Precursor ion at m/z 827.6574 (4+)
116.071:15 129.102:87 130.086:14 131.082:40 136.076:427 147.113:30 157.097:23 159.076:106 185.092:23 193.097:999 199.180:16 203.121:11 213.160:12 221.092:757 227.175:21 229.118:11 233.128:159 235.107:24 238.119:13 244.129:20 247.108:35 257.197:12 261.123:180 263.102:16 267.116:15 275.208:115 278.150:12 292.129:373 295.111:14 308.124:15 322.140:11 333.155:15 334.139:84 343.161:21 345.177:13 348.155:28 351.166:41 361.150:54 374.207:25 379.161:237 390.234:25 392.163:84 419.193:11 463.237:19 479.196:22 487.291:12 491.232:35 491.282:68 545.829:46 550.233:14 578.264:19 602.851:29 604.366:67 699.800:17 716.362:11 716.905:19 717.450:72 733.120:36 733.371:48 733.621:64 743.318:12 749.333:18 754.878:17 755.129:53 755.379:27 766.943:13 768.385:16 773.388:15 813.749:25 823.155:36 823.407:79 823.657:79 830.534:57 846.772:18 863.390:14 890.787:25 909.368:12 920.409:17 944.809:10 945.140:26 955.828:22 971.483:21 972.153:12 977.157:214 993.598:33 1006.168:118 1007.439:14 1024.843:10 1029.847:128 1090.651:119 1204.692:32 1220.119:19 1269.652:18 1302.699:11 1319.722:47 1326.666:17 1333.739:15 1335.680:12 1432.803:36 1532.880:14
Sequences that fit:
1. GYASPYMITDSDKM(ox)EAVLDNPYILITDKK, probability 80%
2. GYASPYM(ox)ITDSDKMEAVLDNPYILITDKK, probability 15%
Too few site-determining ions to place the modification firmly.
Source protein: 60 kDa chaperonin (cpn60, F1AQ03)
Residues: 106-134
Organism: Bacillus subtilis
Neutral mass: 3306.600 Da
Fragment ions under the best match: 147.113 [y1], 275.208 [y2], 390.234 [y3], 491.282 [y4], 604.366 [y5], 717.450 [y6], 830.534 [y7], 993.598 [y8], 1090.651 [y9], 545.829 [y9^2], 1204.692 [y10], 602.851 [y10^2], 1319.722 [y11], 1432.803 [y12], 716.905 [y12^2], 1269.652 [y22^2], 846.772 [y22^3], 944.809 [y24^3], 977.157 [y25^3], 1006.168 [y26^3], 754.878 [y26^4], 1029.847 [y27^3], 221.092 [b2], 292.129 [b3], 379.161 [b4], 129.102 [y1-H2O], 130.086 [y1-NH3], 257.197 [y2-H2O], 1302.699 [y11-NH3], 1326.666 [y23-NH3^2], 361.150 [b4-H2O], 193.097 [a2], 351.166 [a4], 823.155 [p-H2O^4], 823.407 [p-NH3^4], 131.082 [int AS-CO], 157.097 [int SP-CO], 159.076 [int AS], 185.092 [int SP], 199.180 [int IL-CO], 213.160 [int VL], 227.175 [int IL], 229.118 [int LD], 233.128 [int PY-CO], 235.107 [int YA], 244.129 [int DK], 261.123 [int PY], 267.116 [int YM-CO], 295.111 [int YM], 322.140 [int YAS], 343.161 [int LDN], 345.177 [int TDK], 348.155 [int SPY], 374.207 [int PYI], 392.163 [int PYM], 419.193 [int YASP], 479.196 [int SPYM], 487.291 [int PYIL], 136.076 [imm Y], 755.129 [y26^4+i], 755.379 [y26^4+2i], 823.657 [p-NH3^4+i], 945.140 [y24^3+i]

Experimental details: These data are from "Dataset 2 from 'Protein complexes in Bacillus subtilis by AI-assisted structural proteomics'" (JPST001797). Organism: Bacillus subtilis subsp. subtilis str. 168. Conditions of this sample: strain: 168; material: cell debris (insoluble fraction); treatment: in-cell crosslinking with DSSO; fraction: SCX 7, SEC 7. The enzyme used for digestion was trypsin. The peptides were measured on Q Exactive HF.